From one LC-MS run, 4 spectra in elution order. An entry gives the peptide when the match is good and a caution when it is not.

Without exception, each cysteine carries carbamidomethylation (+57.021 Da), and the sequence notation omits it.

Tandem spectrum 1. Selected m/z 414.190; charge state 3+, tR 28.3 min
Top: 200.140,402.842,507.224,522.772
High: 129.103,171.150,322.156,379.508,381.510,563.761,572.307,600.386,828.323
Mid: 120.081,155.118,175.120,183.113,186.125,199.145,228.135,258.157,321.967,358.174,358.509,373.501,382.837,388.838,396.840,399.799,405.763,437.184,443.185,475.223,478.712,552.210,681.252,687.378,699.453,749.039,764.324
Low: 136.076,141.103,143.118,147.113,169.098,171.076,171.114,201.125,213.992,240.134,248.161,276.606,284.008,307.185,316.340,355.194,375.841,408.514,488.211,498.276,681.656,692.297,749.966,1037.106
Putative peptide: NLGKFEDDM(+15.99)R, 90%
Theoretical neutral mass: 1239.5554 Da; Residues whose order the peaks leave open: none
What each peak is: {"120.081": "imm. F", "175.120": "y_1", "200.140": "a_2", "228.135": "b_2", "258.157": "y_2-CH4SO", "276.606": "y_4++", "322.156": "y_2", "408.514": "p-NH3+++", "437.184": "y_3", "475.223": "y_8-CH4SO++", "478.712": "y_7++", "488.211": "y_4-CH4SO", "507.224": "y_8++", "552.210": "y_4", "563.761": "y_9++", "681.252": "y_5", "764.324": "y_6-CH4SO", "828.323": "y_6"}

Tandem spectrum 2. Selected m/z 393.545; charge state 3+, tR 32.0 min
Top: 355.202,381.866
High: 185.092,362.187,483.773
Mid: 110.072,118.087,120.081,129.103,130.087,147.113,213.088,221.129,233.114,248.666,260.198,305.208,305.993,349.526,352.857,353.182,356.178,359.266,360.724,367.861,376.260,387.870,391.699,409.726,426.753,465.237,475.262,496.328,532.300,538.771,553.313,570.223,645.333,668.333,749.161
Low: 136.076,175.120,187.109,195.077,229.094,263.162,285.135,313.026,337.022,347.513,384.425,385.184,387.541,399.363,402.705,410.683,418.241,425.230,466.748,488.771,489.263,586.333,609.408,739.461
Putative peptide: DPNN(+0.98)QLHVIK, 55% / DPNNQ(+0.98)LHVIK, 40%
The fragments leave the site open.
What each peak is for the first candidate: {"110.072": "imm. H", "129.103": "y_1-H2O", "130.087": "y_1-NH3", "147.113": "y_1", "185.092": "a_2", "195.077": "b_2-H2O", "213.088": "b_2", "248.666": "y_4++", "260.198": "y_2", "305.208": "y_5++", "355.202": "y_9+++", "359.266": "y_3", "360.724": "y_6-NH3++", "387.541": "p-H2O+++", "387.870": "p-NH3+++", "410.683": "b_7++", "418.241": "y_7-NH3++", "426.753": "y_7++", "475.262": "y_8-NH3++", "483.773": "y_8++", "496.328": "y_4", "532.300": "y_9++", "570.223": "b_5", "609.408": "y_5"}

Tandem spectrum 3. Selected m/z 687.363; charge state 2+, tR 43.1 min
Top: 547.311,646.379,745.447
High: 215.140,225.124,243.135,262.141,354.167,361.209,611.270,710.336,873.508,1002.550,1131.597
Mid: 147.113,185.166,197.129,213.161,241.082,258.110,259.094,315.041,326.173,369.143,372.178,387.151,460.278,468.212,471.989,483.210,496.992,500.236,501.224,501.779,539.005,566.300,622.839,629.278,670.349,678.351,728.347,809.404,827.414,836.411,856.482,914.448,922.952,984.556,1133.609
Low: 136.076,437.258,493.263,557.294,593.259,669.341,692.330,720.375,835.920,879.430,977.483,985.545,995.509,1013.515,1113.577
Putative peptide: ELEEQVVSVVN(+0.98)K, 99%
Theoretical neutral mass: 1372.7086 Da; Residues whose order the peaks leave open: none
What each peak is: {"147.113": "y_1", "215.140": "a_2", "225.124": "b_2-H2O", "241.082": "EE-H2O internal", "243.135": "b_2", "258.110": "EQ internal", "259.094": "EE internal", "262.141": "y_2", "354.167": "b_3-H2O", "361.209": "y_3", "369.143": "EEQ-H2O internal", "372.178": "b_3", "387.151": "EEQ internal", "437.258": "y_8++", "460.278": "y_4", "483.210": "b_4-H2O", "493.263": "y_9-NH3++", "500.236": "LEEQ internal", "501.224": "b_4", "501.779": "y_9++", "547.311": "y_5", "557.294": "y_10-H2O++", "566.300": "y_10++", "611.270": "b_5-H2O", "622.839": "y_11++", "629.278": "b_5", "646.379": "y_6", "710.336": "b_6-H2O", "728.347": "b_6", "745.447": "y_7", "809.404": "b_7-H2O", "827.414": "b_7", "856.482": "y_8-NH3", "873.508": "y_8", "914.448": "b_8", "995.509": "b_9-H2O", "1002.550": "y_9", "1013.515": "b_9", "1113.577": "y_10-H2O", "1131.597": "y_10"}

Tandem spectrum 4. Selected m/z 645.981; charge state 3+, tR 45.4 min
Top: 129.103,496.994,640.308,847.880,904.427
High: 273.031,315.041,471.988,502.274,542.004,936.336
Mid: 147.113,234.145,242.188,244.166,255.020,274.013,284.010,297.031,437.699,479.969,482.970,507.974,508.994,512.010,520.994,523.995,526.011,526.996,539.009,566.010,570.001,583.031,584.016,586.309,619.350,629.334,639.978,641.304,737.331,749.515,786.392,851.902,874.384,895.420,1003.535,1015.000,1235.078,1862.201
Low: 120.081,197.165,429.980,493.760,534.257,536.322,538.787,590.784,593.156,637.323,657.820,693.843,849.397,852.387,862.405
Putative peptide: KIGSAELSFEHDAWMSK, 99%
Theoretical neutral mass: 1934.9196 Da; Residues whose order the peaks leave open: G3-E10, A13-M15
What each peak is: {"120.081": "imm. F", "129.103": "y_1-H2O", "147.113": "y_1", "234.145": "y_2", "242.188": "b_2", "437.699": "y_7++", "639.978": "p-H2O+++", "640.308": "p-NH3+++", "657.820": "b_12++", "737.331": "y_6", "847.880": "y_15++", "851.902": "b_15++", "874.384": "y_7", "895.420": "b_16++", "904.427": "y_16++"}

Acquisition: Organism of origin: Homo sapiens. The proteins underwent trypsin digestion. The fragments were produced by HCD.